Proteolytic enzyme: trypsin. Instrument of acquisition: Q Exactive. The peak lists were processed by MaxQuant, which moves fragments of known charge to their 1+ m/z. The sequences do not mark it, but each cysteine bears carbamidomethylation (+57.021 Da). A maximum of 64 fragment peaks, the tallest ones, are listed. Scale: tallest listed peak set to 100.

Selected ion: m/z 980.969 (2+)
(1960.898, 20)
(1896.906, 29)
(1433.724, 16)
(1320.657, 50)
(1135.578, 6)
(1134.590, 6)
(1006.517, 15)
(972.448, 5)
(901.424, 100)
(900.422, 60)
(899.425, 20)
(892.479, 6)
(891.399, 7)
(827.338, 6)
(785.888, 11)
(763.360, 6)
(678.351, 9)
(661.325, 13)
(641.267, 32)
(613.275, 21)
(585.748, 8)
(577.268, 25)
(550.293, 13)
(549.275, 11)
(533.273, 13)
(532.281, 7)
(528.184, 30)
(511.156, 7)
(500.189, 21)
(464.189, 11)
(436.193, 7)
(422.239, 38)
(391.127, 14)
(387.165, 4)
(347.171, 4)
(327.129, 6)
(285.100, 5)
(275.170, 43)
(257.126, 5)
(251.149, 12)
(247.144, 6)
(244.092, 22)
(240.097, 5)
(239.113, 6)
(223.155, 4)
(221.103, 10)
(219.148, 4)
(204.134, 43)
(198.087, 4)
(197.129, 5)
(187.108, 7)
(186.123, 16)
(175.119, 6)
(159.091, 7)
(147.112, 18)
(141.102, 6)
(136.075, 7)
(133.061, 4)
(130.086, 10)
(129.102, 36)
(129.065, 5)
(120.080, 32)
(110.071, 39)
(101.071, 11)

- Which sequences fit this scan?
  {"DQM(ox)HLWQNTLQQFAGK": 0.99}

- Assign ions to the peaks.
  101.07 is immonium Q, 110.07 is immonium H, 120.08 is immonium F, 129.07 is AG internal, 129.10 is y1-18, 130.09 is y1-17, 147.11 is y1, 159.09 is immonium W, 186.12 is y2-18, 187.11 is y2-17, 204.13 is y2, 223.16 is HL-28 internal, 244.09 is b2, 251.15 is HL internal, 275.17 is y3, 285.10 is M(ox)H internal, 327.13 is b3-64, 347.17 is QFA internal, 391.13 is b3, 422.24 is y4, 464.19 is b4-64, 500.19 is a4, 511.16 is b4-17, 528.18 is b4, 533.27 is y5-17, 550.29 is y5, 577.27 is b5-64, 585.75 is b9(2+), 613.28 is a5, 641.27 is b5, 661.33 is y6-17, 678.35 is y6, 827.34 is b6, 891.40 is b7-64, 892.48 is y8, 972.45 is parent-17(2+), 1006.52 is y9, 1134.59 is y10, 1320.66 is y11, 1433.72 is y12

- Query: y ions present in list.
  y1, y2, y3, y4, y5, y6, y8, y9, y10, y11 and y12.